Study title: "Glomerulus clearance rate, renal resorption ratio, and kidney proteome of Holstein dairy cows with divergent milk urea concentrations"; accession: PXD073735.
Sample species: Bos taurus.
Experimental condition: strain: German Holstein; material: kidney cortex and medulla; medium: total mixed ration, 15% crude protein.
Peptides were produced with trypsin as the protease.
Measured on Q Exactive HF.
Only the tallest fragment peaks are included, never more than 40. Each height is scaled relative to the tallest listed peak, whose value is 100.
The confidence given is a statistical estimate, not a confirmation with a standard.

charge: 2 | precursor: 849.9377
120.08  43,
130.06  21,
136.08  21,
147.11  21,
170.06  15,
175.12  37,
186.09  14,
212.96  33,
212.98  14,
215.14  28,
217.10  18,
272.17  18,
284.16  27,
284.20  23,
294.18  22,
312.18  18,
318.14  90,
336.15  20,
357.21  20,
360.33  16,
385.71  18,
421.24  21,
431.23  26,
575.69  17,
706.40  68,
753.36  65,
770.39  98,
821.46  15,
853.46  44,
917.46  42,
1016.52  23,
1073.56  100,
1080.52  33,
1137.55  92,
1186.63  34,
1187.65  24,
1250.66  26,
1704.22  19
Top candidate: FSTLLGYFPTIM(+15.99)HR (very high)
Mods: oxidation on M12; Chemical formula: C80H119N19O20S; Bonds covered: 8 of 13; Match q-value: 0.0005
Labelled peaks: 120.08 -> imm F, 136.08 -> imm Y, 175.12 -> y1, 215.14 -> internal TL, 217.10 -> b2-H2O, 284.20 -> internal LLG, 312.18 -> y2, 318.14 -> b3-H2O, 336.15 -> b3, 431.23 -> b4-H2O, 706.40 -> y6-CH4SO, 753.36 -> y6-NH3, 770.39 -> y6, 853.46 -> y7-CH4SO, 917.46 -> y7, 1073.56 -> y9-CH4SO, 1080.52 -> y8, 1137.55 -> y9, 1250.66 -> y10